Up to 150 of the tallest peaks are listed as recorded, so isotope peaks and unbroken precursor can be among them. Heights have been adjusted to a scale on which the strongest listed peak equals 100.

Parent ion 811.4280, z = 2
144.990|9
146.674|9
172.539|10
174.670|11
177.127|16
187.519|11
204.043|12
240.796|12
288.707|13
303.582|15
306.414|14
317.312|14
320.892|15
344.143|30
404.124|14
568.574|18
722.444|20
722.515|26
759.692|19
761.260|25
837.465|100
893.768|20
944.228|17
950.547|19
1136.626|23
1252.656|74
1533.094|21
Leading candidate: AAVEDWLDTFITLK, 90%
Formula: C76H116N16O23
Calculated mass: 1620.8399 Da
Share of listed intensity explained: 33%
Bonds covered: 4 of 13
Explained peaks:
- 344.143: int. VED
- 722.444: y6
- 837.465: y7
- 950.547: y8
- 1136.626: y9

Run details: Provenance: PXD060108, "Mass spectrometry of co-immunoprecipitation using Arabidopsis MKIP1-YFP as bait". Taxon: Arabidopsis thaliana. Recorded for this sample: strain: Col-0; extract: anti-YFP co-immunoprecipitate. The protease used was trypsin. Data were collected on Q Exactive. Processing: isotope clusters collapsed and converted to charge 1; other peaks left as measured.